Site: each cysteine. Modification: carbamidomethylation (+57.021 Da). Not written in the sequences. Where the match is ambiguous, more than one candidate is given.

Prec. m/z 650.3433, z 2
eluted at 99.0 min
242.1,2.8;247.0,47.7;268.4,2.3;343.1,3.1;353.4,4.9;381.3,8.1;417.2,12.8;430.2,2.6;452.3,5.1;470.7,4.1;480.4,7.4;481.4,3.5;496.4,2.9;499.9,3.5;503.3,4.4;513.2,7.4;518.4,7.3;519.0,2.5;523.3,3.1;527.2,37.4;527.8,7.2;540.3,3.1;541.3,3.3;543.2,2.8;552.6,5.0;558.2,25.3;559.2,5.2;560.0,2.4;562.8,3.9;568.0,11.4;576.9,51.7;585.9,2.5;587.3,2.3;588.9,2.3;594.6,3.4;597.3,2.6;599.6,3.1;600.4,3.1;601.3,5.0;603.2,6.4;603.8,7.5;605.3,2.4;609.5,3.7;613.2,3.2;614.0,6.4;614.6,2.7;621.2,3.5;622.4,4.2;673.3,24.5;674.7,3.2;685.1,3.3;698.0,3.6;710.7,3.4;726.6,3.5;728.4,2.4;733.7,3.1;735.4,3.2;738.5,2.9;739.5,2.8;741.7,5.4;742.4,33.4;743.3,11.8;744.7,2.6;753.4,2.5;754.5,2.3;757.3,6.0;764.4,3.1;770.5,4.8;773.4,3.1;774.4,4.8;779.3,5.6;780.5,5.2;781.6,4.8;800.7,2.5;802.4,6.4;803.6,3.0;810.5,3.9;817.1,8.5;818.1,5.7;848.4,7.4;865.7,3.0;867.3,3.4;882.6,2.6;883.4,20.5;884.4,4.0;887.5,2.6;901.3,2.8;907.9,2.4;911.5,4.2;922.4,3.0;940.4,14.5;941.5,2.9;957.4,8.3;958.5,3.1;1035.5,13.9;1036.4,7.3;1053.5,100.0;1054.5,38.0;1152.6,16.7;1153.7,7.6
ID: IQTSQDPLGIVE
Confidence in the match: near certain, 99%
Cleavages seen: 9 of 11 | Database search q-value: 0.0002 | From protein: Uncharacterized solute carrier family 35 member C320.08 (SPCC320.08, O59785) | Location: 27-38
Annotation:
  247.0 y2
  417.2 y4
  742.4 y7
  957.4 y9
  242.1 b2
  343.1 b3
  430.2 b4
  558.2 b5
  673.3 b6
  883.4 b8
  940.4 b9
  1053.5 b10
  1152.6 b11
  540.3 b5-H2O
  922.4 b9-H2O
  1035.5 b10-H2O
  559.2 b5 isotope
  743.3 y7 isotope
  884.4 b8 isotope
  941.5 b9 isotope
  958.5 y9 isotope
  1054.5 b10 isotope
  1153.7 b11 isotope

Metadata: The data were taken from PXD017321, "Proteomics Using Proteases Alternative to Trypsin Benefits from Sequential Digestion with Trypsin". Source organism: Schizosaccharomyces pombe OY26. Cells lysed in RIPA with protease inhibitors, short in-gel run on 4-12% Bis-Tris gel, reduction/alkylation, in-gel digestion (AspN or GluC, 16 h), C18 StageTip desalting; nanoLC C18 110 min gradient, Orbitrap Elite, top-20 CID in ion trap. Sample details: strain: oy26; material: whole cell lysate; extract: in-gel digest with GluC. The proteins had been digested by Glu-C. Fragment spectra were generated by CID and measured on LTQ Orbitrap Elite. Low-resolution MS/MS; allow 0.5 m/z on fragment masses.